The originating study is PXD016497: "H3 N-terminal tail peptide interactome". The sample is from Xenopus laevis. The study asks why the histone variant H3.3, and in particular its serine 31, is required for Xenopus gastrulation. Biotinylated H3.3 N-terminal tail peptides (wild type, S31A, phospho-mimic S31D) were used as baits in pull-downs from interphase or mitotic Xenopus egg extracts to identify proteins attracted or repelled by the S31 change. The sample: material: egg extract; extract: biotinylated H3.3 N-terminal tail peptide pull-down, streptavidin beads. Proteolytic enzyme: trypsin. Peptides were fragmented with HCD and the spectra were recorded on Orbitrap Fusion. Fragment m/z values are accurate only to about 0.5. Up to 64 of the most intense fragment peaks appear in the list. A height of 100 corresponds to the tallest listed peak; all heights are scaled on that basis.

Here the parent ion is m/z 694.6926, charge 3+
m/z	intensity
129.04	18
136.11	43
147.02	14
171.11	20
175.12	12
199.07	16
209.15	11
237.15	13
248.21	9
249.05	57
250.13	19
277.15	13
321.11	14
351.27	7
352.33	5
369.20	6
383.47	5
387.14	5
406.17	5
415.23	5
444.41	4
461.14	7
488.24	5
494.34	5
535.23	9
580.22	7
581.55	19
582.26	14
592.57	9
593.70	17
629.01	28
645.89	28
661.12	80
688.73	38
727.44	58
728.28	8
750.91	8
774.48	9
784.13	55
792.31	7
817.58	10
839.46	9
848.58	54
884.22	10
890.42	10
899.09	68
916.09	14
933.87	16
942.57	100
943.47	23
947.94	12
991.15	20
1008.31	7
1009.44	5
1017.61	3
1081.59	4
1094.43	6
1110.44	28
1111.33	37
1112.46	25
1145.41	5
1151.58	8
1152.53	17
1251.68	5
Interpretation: TPSTELYKPLRSEGSNFR 99%
Mods: none
Molecular formula: C91H144N26O30
Calculated mass: 2081.0542 Da
Mass error: +0.9 ppm
Explained intensity: 56%
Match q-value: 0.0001
Measured neutral mass: 2081.056 Da
What each peak is:
y1 175.12
y5 580.22
y11^2+ 645.89
y12^2+ 727.44
y13^2+ 784.13
y14^2+ 848.58
y15^2+ 899.09
y16^2+ 942.57
y16^3+ 629.01
y17^2+ 991.15
y17^3+ 661.12
b2 199.07
b4 387.14
b7 792.31
b9 1017.61
y14-H2O^2+ 839.46
b4-H2O 369.20
b7-H2O 774.48
a2 171.11
a5 488.24
parent-H2O^3+ 688.73
Imm-Y 136.11